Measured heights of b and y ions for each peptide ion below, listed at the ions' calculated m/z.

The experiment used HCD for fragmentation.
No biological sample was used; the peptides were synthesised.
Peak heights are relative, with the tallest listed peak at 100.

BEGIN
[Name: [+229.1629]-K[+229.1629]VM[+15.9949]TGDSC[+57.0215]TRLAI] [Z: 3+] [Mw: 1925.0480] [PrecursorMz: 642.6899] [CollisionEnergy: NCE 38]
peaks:
132.102 / 13.23 <y1>,
203.139 / 22.06 <y2>,
294.218 / 83.84 <b1^2>,
343.752 / 66.16 <b2^2>,
417.270 / 16.17 <b3^2>,
467.793 / 7.35 <b4^2>,
472.324 / 13.23 <y4>,
496.304 / 7.35 <b5^2>,
553.818 / 39.70 <b6^2>,
573.372 / 13.23 <y5>,
587.428 / 16.17 <b1>,
597.334 / 20.59 <b7^2>,
677.349 / 19.12 <b8^2>,
686.497 / 5.88 <b2>,
727.873 / 5.88 <b9^2>,
733.403 / 11.77 <y6>,
820.435 / 100.00 <y7>,
935.461 / 7.35 <y8>,
992.483 / 51.46 <y9>,
1093.531 / 23.54 <y10>,
1240.566 / 2.94 <y11>
END

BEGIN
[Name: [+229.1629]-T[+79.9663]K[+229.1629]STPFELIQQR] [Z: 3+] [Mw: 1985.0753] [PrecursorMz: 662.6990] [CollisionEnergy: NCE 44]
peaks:
175.119 / 100.00 <y1>,
303.178 / 21.00 <y2>,
384.725 / 6.00 <b2^2>,
411.184 / 12.00 <b1>,
428.241 / 2.00 <b3^2>,
431.236 / 28.00 <y3>,
478.765 / 6.00 <b4^2>,
527.291 / 4.00 <b5^2>,
544.320 / 27.00 <y4>,
600.825 / 4.00 <b6^2>,
657.404 / 42.99 <y5>,
665.346 / 12.00 <b7^2>,
768.442 / 4.00 <b2>,
786.447 / 23.00 <y6>,
788.456 / 8.00 <y11^2>,
842.460 / 2.00 <b10^2>,
933.515 / 16.00 <y7>,
1030.568 / 52.00 <y8>,
1131.616 / 6.00 <y9>,
1200.643 / 2.00 <b6>,
1218.648 / 9.00 <y10>
END

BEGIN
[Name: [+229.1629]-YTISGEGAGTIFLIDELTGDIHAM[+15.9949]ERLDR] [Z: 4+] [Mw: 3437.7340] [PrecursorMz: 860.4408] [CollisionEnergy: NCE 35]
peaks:
175.119 / 100.00 <y1>,
393.234 / 12.67 <b1>,
403.230 / 7.04 <y3>,
494.281 / 28.17 <b2>,
559.331 / 9.86 <y4>,
578.798 / 43.65 <y9^2>,
607.365 / 77.44 <b3>,
664.822 / 19.71 <y11^2>,
694.397 / 52.10 <b4>,
715.346 / 32.40 <y12^2>,
751.419 / 43.65 <b5>,
771.888 / 25.34 <y13^2>,
836.410 / 54.93 <y14^2>,
880.461 / 73.24 <b6>,
893.923 / 85.94 <y15^2>,
937.483 / 100.00 <b7>,
950.465 / 98.58 <y16^2>,
1007.007 / 52.10 <y17^2>,
1008.520 / 63.38 <b8>,
1065.541 / 43.65 <b9>,
1080.541 / 92.97 <y18^2>,
1137.083 / 18.31 <y19^2>,
1166.589 / 60.55 <b10>,
1216.118 / 15.49 <y21^2>,
1279.673 / 28.17 <b11>,
1426.742 / 14.09 <b12>
END

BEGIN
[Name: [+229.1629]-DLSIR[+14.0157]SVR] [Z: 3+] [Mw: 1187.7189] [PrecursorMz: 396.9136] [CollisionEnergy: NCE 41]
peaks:
175.119 / 71.00 <y1>,
274.187 / 11.00 <y2>,
322.714 / 3.00 <y5^2>,
345.197 / 100.00 <b1>,
361.219 / 39.99 <y3>,
366.230 / 6.00 <y6^2>,
414.761 / 12.00 <b5^2>,
422.772 / 18.99 <y7^2>,
458.281 / 66.02 <b2>,
545.313 / 48.00 <b3>,
658.397 / 10.00 <b4>,
828.514 / 3.00 <b5>
END

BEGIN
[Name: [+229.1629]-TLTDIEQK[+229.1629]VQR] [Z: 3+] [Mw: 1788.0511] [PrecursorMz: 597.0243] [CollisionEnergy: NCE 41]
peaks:
175.119 / 43.99 <y1>,
303.178 / 7.00 <y2>,
331.218 / 25.00 <b1>,
380.256 / 2.00 <y4^2>,
402.246 / 7.00 <y3>,
444.285 / 29.00 <y5^2>,
508.806 / 6.00 <y6^2>,
545.350 / 11.00 <b3>,
565.348 / 54.98 <y7^2>,
622.862 / 4.00 <y8^2>,
660.377 / 100.00 <b4>,
673.385 / 10.00 <y9^2>,
694.414 / 20.00 <b8^2>,
729.927 / 17.00 <y10^2>,
743.948 / 6.00 <b9^2>,
759.504 / 4.00 <y4>,
773.461 / 16.00 <b5>,
807.977 / 16.00 <b10^2>,
887.562 / 6.00 <y5>,
902.503 / 13.00 <b6>,
1016.605 / 8.00 <y6>,
1030.562 / 6.00 <b7>,
1129.689 / 4.00 <y7>,
1244.716 / 5.00 <y8>,
1345.764 / 5.00 <y9>
END

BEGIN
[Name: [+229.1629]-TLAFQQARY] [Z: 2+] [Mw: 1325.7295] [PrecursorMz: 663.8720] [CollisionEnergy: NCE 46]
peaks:
182.081 / 3.00 <y1>,
331.218 / 37.99 <b1>,
338.182 / 6.00 <y2>,
409.219 / 4.00 <y3>,
444.302 / 47.00 <b2>,
515.339 / 100.00 <b3>,
537.278 / 5.00 <y4>,
662.407 / 36.01 <b4>,
665.337 / 4.00 <y5>,
790.466 / 14.00 <b5>,
812.405 / 5.00 <y6>,
883.442 / 5.00 <y7>,
918.525 / 2.00 <b6>,
996.526 / 5.00 <y8>
END

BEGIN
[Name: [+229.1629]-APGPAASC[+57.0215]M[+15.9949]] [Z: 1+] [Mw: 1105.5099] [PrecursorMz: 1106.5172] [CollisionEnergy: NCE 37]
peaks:
166.053 / 3.00 <y1>,
301.207 / 100.00 <b1>,
326.084 / 10.00 <y2>,
398.260 / 15.00 <b2>,
413.116 / 6.00 <y3>,
455.282 / 33.01 <b3>,
484.153 / 2.00 <y4>,
552.334 / 3.00 <b4>,
623.371 / 33.01 <b5>,
652.243 / 9.00 <y6>,
694.409 / 25.00 <b6>,
709.264 / 3.00 <y7>,
781.441 / 18.01 <b7>,
806.317 / 15.00 <y8>,
941.471 / 5.00 <b8>
END

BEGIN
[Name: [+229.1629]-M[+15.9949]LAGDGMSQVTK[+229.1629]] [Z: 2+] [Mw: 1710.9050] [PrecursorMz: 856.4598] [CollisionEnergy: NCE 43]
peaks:
376.276 / 100.00 <y1>,
377.206 / 41.99 <b1>,
477.323 / 97.02 <y2>,
490.290 / 9.00 <b2>,
561.327 / 5.00 <b3>,
576.392 / 38.99 <y3>,
704.450 / 16.00 <y4>,
733.375 / 3.00 <b5>,
790.397 / 5.00 <b6>,
791.482 / 22.00 <y5>,
922.523 / 3.00 <y6>,
979.544 / 27.00 <y7>,
1151.593 / 9.00 <y9>,
1222.630 / 9.00 <y10>,
1335.714 / 3.00 <y11>
END

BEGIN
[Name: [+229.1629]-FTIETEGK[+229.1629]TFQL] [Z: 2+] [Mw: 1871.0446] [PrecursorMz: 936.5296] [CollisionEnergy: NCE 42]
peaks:
132.102 / 2.00 <y1>,
377.239 / 98.00 <b1>,
478.286 / 100.00 <b2>,
508.277 / 2.00 <y4>,
591.370 / 39.99 <b3>,
682.895 / 17.00 <b8^2>,
720.413 / 56.98 <b4>,
733.419 / 10.00 <b9^2>,
806.953 / 5.00 <b10^2>,
821.461 / 21.00 <b5>,
865.534 / 9.00 <y5>,
950.503 / 18.99 <b6>,
1007.525 / 10.00 <b7>,
1051.599 / 8.00 <y7>,
1152.646 / 9.00 <y8>,
1281.689 / 8.00 <y9>
END

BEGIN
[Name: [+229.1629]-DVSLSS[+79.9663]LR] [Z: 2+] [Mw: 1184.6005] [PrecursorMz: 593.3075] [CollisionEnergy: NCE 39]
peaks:
175.119 / 100.00 <y1>,
288.203 / 37.01 <y2>,
345.197 / 50.00 <b1>,
444.266 / 24.00 <b2>,
531.298 / 62.01 <b3>,
644.382 / 48.00 <b4>
END